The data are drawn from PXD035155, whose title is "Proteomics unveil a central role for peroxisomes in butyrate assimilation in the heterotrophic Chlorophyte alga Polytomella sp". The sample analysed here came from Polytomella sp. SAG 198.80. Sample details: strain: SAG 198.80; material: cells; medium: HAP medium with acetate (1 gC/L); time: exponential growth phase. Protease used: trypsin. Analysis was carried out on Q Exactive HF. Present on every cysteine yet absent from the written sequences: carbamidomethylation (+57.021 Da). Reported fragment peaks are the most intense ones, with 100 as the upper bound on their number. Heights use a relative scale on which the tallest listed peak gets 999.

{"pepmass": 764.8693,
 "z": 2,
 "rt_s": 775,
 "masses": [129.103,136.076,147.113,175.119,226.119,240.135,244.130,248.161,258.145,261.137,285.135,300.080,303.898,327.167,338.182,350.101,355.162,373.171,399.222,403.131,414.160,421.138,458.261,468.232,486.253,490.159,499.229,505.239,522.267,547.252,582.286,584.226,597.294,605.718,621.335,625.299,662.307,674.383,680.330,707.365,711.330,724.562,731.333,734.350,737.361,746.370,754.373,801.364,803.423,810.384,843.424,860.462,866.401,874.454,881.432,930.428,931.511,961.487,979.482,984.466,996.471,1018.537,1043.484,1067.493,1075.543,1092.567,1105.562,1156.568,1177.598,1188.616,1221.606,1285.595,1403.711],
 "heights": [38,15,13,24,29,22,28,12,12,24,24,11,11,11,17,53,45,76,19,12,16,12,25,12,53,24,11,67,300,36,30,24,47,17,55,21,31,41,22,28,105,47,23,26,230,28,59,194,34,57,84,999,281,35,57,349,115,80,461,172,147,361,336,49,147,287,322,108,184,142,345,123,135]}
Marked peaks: 175.119 = y1, 338.182 = y2, 597.294 = y5, 801.364 = y7, 1043.484 = y9, 1156.568 = y10, 1285.595 = y11, 707.365 = y12(2+), 244.130 = b2, 373.171 = b3, 486.253 = b4, 522.267 = y4-H2O, 737.361 = y7-CH4SO, 866.401 = y8-CH4SO, 979.482 = y9-CH4SO, 1092.567 = y10-CH4SO, 1221.606 = y11-CH4SO, 226.119 = b2-H2O, 355.162 = b3-H2O, 458.261 = a4, 136.076 = Y immonium
Possible sequences:
1. DKEILEGM[+15.9949]GTTYR 99%
Bond coverage: 8 of 12
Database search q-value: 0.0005
Source protein: LysM domain-containing protein (PPAR00522_LOCUS1652, A0A7S0UNS3)
Position in protein: 100-112
Observed mass: 1527.724 Da
Stretches of unproven order: L5-E6, G7-M8, G9-T11